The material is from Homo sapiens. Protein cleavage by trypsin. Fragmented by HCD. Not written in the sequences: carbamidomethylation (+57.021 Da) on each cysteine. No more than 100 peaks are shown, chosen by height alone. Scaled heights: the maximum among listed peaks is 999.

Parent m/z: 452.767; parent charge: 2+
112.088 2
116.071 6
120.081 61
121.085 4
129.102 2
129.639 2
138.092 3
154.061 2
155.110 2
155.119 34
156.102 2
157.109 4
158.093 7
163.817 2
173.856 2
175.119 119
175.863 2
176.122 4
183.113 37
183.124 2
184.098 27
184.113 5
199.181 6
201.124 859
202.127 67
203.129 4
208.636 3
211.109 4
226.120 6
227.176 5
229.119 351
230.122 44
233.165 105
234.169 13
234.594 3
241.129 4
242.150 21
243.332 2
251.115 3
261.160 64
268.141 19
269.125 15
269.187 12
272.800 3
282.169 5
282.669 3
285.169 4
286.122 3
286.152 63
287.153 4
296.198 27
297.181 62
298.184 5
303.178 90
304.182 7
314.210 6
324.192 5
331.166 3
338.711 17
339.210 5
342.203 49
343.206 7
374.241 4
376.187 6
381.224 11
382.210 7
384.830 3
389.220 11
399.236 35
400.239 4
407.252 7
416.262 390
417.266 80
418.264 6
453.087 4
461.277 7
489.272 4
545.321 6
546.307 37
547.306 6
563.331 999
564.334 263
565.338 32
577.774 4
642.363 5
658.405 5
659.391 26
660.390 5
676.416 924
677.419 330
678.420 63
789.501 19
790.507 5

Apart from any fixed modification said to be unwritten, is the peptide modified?
Yes. The peptide carries the following: deamidation on N1.

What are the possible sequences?
N[Deamidated]LLFLQR
Estimated confidence: 99%

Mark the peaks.
112.088 immonium R-NH3; 120.081 immonium F; 121.085 immonium F isotope; 157.109 y(1)-H2O; 158.093 y(1)-NH3; 175.119 y(1); 176.122 y(1) isotope; 199.181 int LL-CO; 201.124 a(2); 202.127 a(2) isotope; 203.129 a(2) 2nd isotope; 211.109 b(2)-H2O; 227.176 int LL; 229.119 b(2); 230.122 b(2) isotope; 233.165 int LF-CO; 234.169 int LF-CO isotope; 242.150 int LQ; 261.160 int LF; 282.169 y(4)++; 282.669 y(4)++ isotope; 285.169 y(2)-H2O; 286.152 y(2)-NH3; 287.153 y(2)-NH3 isotope; 303.178 y(2); 304.182 y(2) isotope; 314.210 a(3); 324.192 b(3)-H2O; 338.711 y(5)++; 339.210 y(5)++ isotope; 342.203 b(3); 343.206 b(3) isotope; 389.220 int FLQ; 399.236 y(3)-NH3; 400.239 y(3)-NH3 isotope; 416.262 y(3); 417.266 y(3) isotope; 461.277 a(4); 489.272 b(4); 545.321 y(4)-H2O; 546.307 y(4)-NH3; 547.306 y(4)-NH3 isotope; 563.331 y(4); 564.334 y(4) isotope; 565.338 y(4) 2nd isotope; 659.391 y(5)-NH3; 660.390 y(5)-NH3 isotope; 676.416 y(5); 677.419 y(5) isotope; 678.420 y(5) 2nd isotope; 789.501 y(6); 790.507 y(6) isotope

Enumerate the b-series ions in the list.
b2, b3 and b4.

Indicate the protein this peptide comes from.
Coiled-coil domain-containing protein 92 (CCDC92, Q53HC0), residues 33 to 39.

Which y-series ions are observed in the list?
y1, y2, y3, y4, y5 and y6.

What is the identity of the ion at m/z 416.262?
Peak at m/z 416.262, assigned y(3): the last 3 residues (LQR), charge 1+.